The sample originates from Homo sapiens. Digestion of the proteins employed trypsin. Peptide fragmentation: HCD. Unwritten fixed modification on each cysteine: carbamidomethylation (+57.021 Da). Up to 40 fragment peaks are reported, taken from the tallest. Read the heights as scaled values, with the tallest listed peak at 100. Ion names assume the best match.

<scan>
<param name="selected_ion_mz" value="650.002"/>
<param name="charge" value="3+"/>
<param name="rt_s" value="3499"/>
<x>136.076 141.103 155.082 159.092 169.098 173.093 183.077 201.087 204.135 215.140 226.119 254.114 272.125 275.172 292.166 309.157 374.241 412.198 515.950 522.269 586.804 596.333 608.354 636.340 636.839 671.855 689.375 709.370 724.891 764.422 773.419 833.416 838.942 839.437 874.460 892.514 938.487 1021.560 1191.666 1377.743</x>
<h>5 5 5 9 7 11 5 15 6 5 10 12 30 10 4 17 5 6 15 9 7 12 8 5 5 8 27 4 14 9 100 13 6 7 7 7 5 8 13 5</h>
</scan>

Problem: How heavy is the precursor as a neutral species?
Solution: Subtract 1.00728 from the m/z and multiply the result by 3: 1946.984 Da.

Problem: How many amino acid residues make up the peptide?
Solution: Residue count: 18.

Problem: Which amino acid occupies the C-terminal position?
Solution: The residue is lysine (K).

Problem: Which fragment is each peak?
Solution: 204.135: y2 +GK; 275.172: y3 +A; 374.241: y4 +V; 608.354: y6 +PH; 892.514: y8 +QR; 1021.560: y9 +E; 1191.666: y11 +GL; 596.333: y11²⁺; 1377.743: y12 +W; 689.375: y12²⁺; 724.891: y13²⁺ +A; 773.419: y14²⁺ +P; 838.942: y15²⁺ +M; 874.460: y16²⁺ +A; 201.087: b2 +EA; 272.125: b3 +A; 764.422: y14-H2O²⁺; 183.077: b2-H2O; 254.114: b3-H2O; 173.093: a2; 141.103: internal PA-CO; 169.098: internal PA; 412.198: internal PAWG; 159.092: imm(W); 839.437: y15²⁺ M+1

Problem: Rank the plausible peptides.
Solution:
* EAAMPAWGLEQRPHVAGK	0.99